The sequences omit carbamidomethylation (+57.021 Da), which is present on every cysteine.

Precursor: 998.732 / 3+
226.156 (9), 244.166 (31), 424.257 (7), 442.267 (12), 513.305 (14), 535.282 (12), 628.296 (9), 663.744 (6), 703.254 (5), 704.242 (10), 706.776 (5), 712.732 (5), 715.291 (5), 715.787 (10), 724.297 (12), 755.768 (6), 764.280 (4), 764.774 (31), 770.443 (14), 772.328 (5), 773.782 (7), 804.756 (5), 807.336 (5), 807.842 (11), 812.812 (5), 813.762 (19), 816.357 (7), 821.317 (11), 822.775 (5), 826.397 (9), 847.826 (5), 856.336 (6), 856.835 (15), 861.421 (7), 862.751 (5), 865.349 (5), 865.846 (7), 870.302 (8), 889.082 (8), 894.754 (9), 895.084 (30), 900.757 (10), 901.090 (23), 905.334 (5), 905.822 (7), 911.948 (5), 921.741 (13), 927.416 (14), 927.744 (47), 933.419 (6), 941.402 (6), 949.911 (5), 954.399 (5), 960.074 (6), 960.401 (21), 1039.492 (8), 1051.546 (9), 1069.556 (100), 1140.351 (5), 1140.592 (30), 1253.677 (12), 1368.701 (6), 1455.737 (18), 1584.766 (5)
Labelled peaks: y2-H2O+ = 226.156, y2+ = 244.166, y4-H2O+ = 424.257, y4+ = 442.267, y5+ = 513.305, y10++ = 535.282, PSDKEA internal = 628.296, y7+ = 770.443, y16++ = 861.421, b14-NH3++ = 862.751, y17++ = 911.948, y20-H3PO4++ = 1039.492, y10-H2O+ = 1051.546, y10+ = 1069.556, y11+ = 1140.592, y12+ = 1253.677, y13+ = 1368.701, y14+ = 1455.737
First choice: QRGS[+79.9663]ET[+79.9663]GS[+79.9663]ETHESDLAPSDKEAPTPK
Match probability: 70%
Alternatives: QRGS[+79.9663]ET[+79.9663]GSET[+79.9663]HESDLAPSDKEAPTPK (prob. 10%); QRGS[+79.9663]ETGS[+79.9663]ET[+79.9663]HESDLAPSDKEAPTPK (prob. 10%)

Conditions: The study's record names Saccharomyces cerevisiae and Homo sapiens. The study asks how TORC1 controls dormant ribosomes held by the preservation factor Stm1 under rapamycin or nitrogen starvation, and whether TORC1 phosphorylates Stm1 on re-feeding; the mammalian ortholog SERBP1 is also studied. Recorded for this sample: extract: phosphopeptides (Fe(III)-IMAC enrichment). Instrument for these spectra: Orbitrap Fusion Lumos.